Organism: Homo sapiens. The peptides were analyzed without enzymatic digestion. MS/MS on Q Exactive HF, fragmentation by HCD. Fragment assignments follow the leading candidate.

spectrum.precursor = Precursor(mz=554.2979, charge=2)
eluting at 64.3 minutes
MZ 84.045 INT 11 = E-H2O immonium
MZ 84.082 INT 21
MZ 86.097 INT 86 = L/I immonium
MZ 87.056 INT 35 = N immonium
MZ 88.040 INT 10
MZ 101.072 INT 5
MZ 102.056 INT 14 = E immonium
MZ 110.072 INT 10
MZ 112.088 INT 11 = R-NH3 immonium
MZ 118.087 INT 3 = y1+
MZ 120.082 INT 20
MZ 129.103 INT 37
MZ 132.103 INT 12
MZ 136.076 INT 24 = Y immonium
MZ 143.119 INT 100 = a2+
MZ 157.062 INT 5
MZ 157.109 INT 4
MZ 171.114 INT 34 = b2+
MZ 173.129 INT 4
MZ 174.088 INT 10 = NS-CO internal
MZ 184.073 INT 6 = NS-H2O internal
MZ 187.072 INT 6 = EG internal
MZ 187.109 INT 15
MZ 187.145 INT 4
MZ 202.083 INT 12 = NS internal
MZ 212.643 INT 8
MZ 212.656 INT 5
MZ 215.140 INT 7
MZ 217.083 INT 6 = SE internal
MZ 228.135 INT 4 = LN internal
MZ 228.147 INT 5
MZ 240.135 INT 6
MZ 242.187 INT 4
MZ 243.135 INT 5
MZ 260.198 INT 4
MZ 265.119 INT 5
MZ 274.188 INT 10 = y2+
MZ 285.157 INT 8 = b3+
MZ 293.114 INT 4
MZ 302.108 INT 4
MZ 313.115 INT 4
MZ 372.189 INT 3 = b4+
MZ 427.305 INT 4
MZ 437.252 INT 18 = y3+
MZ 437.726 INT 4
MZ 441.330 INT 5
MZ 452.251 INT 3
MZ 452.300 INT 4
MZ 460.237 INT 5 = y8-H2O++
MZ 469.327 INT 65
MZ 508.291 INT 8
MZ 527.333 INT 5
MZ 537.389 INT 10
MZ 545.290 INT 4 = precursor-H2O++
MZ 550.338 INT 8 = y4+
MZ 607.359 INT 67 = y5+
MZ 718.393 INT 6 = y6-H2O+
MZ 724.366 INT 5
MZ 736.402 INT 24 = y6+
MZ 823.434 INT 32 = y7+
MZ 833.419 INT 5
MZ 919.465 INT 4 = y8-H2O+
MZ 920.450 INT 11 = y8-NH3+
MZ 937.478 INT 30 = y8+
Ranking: {"GLNSEGLYRV": "99%"}
Mods: none
Theoretical neutral mass: 1106.5720 Da
Intensity explained: 64%
Bonds covered: 8 of 9
From protein: N-chimaerin (CHN1, P15882)
Position in protein: 296-305
Taxon: Homo sapiens
Precursor neutral mass: 1106.581 Da